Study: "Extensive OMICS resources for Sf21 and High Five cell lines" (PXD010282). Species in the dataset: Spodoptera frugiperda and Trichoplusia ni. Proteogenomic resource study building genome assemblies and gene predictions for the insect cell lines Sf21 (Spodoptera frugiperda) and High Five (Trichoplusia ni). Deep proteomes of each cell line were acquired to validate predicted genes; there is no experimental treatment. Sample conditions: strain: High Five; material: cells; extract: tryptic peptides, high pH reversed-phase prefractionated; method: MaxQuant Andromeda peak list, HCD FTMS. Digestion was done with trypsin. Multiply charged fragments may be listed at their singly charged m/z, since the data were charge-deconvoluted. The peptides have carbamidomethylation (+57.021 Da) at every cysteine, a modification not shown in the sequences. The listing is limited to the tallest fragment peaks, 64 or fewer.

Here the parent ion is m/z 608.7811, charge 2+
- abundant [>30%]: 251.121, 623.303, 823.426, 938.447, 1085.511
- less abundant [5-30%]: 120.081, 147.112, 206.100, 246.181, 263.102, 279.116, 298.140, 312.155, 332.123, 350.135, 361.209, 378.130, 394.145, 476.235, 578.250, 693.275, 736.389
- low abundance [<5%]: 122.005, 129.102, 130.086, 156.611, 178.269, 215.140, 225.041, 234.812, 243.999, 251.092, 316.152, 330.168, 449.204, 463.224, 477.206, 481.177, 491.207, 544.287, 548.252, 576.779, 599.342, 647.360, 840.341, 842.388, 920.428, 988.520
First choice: MFDSIFDDVK, 99%
PTMs: none
Chemical formula: C55H81N11O18S
Error: -0.4 ppm
Share of listed intensity explained: 85%
Bonds covered: 9 of 9
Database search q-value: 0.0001
Protein match: Signal peptidase complex catalytic subunit SEC11 (LOC113506419, A0A7E5WW41)
Location: 1-10
Taxon: Trichoplusia ni
Precursor neutral mass: 1215.548 Da
Order not shown by the fragments: none
Explained peaks:
mz,ion
147.11,y1 +K
246.18,y2 +V
361.21,y3 +D
476.24,y4 +D
623.30,y5 +F
312.16,y5^2
736.39,y6 +I
823.43,y7 +S
938.45,y8 +D
1085.51,y9 +F
279.12,b2 +MF
394.15,b3 +D
481.18,b4 +S
129.10,y1-18
130.09,y1-17
920.43,y8-18
251.12,a2
263.10,internal FD
298.14,internal DSI-18
316.15,internal DSI
332.12,internal FDS-18
350.14,internal FDS
378.13,internal FDD
120.08,F immonium